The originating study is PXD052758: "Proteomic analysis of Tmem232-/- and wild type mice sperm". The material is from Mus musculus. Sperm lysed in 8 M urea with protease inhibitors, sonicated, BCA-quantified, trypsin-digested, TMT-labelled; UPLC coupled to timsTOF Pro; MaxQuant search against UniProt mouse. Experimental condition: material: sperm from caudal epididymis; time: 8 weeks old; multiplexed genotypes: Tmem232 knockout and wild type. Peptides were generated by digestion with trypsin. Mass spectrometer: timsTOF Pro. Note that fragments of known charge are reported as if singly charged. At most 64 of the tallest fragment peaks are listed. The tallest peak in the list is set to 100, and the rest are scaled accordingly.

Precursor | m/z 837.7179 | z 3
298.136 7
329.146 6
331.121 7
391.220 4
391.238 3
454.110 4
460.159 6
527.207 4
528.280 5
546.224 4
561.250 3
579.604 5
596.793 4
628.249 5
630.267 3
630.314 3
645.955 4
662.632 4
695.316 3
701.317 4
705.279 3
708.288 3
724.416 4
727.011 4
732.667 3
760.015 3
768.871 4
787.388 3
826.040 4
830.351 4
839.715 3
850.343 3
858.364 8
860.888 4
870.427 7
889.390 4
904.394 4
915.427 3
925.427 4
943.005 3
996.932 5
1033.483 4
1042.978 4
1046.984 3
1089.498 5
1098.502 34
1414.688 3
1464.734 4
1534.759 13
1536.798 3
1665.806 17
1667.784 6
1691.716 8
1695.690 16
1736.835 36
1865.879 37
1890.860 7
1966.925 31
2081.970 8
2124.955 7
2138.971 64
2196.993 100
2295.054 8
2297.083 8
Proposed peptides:
1. ESVGGDTEAMASALRNC[Carbamidomethyl]FSHLMK - 99%
Modifications: carbamidomethylation on C17; Theoretical neutral mass: 2510.1352 Da; Precursor error: -1.3 ppm; Share of listed intensity explained: 48%; Source protein: Mannose-6-phosphate isomerase (Mpi, Q924M7); Species: Mus musculus
Annotated peaks:
298.136 7 b3-H2O
329.146 6 internal VGGD
331.121 7 unassigned
391.220 4 unassigned
391.238 3 y3
454.110 4 unassigned
460.159 6 unassigned
527.207 4 b6-H2O
528.280 5 unassigned
546.224 4 unassigned
561.250 3 unassigned
579.604 5 unassigned
596.793 4 y9 2+
628.249 5 b7-H2O
630.267 3 unassigned
630.314 3 unassigned
645.955 4 unassigned
662.632 4 unassigned
695.316 3 unassigned
701.317 4 unassigned
705.279 3 unassigned
708.288 3 unassigned
724.416 4 unassigned
727.011 4 unassigned
732.667 3 y20 3+
760.015 3 unassigned
768.871 4 unassigned
787.388 3 unassigned
826.040 4 unassigned
830.351 4 unassigned
839.715 3 unassigned
850.343 3 unassigned
858.364 8 unassigned
860.888 4 unassigned
870.427 7 unassigned
889.390 4 unassigned
904.394 4 unassigned
915.427 3 unassigned
925.427 4 unassigned
943.005 3 unassigned
996.932 5 unassigned
1033.483 4 unassigned
1042.978 4 unassigned
1046.984 3 unassigned
1089.498 5 y20-H2O 2+
1098.502 34 y20 2+
1414.688 3 unassigned
1464.734 4 unassigned
1534.759 13 y13
1536.798 3 unassigned
1665.806 17 y14
1667.784 6 unassigned
1691.716 8 unassigned
1695.690 16 unassigned
1736.835 36 y15
1865.879 37 y16
1890.860 7 unassigned
1966.925 31 y17
2081.970 8 y18
2124.955 7 unassigned
2138.971 64 y19
2196.993 100 unassigned
2295.054 8 y21
2297.083 8 unassigned